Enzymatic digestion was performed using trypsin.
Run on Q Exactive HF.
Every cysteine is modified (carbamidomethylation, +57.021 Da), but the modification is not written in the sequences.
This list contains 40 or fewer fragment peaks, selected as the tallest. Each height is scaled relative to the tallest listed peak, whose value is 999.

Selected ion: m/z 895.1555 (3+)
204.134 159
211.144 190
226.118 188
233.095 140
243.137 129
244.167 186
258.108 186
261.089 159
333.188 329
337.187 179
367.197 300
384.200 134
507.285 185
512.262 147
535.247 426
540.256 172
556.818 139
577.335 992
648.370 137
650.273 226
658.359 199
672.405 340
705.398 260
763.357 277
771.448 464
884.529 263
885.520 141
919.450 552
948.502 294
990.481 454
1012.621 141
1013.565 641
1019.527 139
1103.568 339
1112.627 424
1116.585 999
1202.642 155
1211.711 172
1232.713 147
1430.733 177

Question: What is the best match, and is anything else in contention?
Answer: KAGSSVGAIIEVVAEGVPAGWGAPLYGK, 99%

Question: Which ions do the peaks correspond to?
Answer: 1116.585 y11+, 577.335 y5+, 1013.565 b11+, 771.448 b9+, 1112.627 b12+, 367.197 y3+, 948.502 y9+, 884.529 b10+, 705.398 y7+, 658.359 b8+, 211.144 int. PL, 226.118 int. PAG, 258.108 int. AEG, 507.285 b11++, 1211.711 b13+, 540.256 int. PAGWGA, 204.134 y2+, 1019.527 y10+, 556.818 b12++, 648.370 y6+, 243.137 int. IE